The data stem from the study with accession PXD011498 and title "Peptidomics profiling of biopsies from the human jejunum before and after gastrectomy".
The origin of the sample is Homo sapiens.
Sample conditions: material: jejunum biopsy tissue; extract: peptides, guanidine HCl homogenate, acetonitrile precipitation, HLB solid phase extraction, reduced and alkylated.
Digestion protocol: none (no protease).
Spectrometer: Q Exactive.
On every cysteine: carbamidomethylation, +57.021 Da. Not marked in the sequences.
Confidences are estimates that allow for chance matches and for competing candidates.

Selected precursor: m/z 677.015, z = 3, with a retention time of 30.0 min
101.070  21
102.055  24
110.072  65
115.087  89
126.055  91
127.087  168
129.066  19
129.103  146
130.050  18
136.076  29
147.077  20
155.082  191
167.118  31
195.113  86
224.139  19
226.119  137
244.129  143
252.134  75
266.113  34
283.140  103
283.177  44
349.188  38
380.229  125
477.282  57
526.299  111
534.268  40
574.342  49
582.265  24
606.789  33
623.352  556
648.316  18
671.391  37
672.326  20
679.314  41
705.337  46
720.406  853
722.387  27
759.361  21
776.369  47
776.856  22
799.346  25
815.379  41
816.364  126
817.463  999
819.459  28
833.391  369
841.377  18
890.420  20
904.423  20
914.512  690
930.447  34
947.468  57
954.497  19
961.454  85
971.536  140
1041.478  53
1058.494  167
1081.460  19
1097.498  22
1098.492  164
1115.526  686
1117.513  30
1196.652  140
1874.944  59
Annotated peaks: y1 +Q 147.077 | y2 +P 244.129 | y5 +PGK 526.299 | y6 +P 623.352 | y7 +P 720.406 | y8 +P 817.463 | y9 +P 914.512 | y10 +G 971.536 | y12 +PQ 1196.652 | y19 1874.944 | b2 +GP 155.082 | b3 +P 252.134 | b4 +P 349.188 | b6 +QG 534.268 | b8 +GN 705.337 | b9 +Q 833.391 | b10 +P 930.447 | b11 +Q 1058.494 | b12 +G 1115.526 | y1-H2O 129.066 | y1-NH3 130.050 | y2-H2O 226.119 | b9-H2O 815.379 | b9-NH3 816.364 | b11-NH3 1041.478 | b12-NH3 1098.492 | a2 127.087 | a3 224.139 | internal PP-CO 167.118 | internal PP 195.113 | internal PQG 283.140 | internal PGK 283.177 | internal PPGK 380.229 | internal PPPGK 477.282 | internal PQGGNQ 582.265 | imm(Q) 101.070
Top candidate: GPPPQGGNQPQGPPPPPGKPQ, confident, 99%
Calculated mass: 2028.0177 Da
Cleavages seen: 15 of 20
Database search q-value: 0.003
Measured neutral mass: 2028.023 Da
Stretches of unproven order: G1-P2, Q5-G6, G7-N8, P17-K19